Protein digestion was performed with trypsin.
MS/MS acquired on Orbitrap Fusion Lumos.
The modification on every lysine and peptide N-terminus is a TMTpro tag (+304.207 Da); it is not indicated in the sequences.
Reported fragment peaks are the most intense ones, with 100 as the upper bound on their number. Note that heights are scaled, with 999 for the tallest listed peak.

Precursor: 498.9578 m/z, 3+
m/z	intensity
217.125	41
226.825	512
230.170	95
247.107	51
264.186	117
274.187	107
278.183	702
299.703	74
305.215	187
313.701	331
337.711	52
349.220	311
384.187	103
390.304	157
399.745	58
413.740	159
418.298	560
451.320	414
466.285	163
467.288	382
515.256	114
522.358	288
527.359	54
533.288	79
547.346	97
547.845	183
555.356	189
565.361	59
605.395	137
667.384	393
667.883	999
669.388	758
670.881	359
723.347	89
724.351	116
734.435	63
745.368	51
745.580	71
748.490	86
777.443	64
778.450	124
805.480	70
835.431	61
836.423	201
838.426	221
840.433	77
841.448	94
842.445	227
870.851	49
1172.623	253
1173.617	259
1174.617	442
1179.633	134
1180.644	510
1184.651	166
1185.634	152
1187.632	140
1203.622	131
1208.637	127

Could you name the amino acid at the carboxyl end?
K, lysine.

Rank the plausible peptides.
- IHAAEM[+15.9949]AK [99%]

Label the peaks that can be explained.
mz,ion
451.320,y1 +K
522.358,y2 +A
669.388,y3 +M[+15.9949]
418.298,b1 +I
555.356,b2 +H
278.183,b2^2+
313.701,b3^2+ +A
349.220,b4^2+ +A
413.740,b5^2+ +E
605.395,y3-64
734.435,y4-64
390.304,a1
527.359,a2
305.215,cleaved tag

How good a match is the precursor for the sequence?
The expected m/z is 498.9580, making the error -0.4 ppm.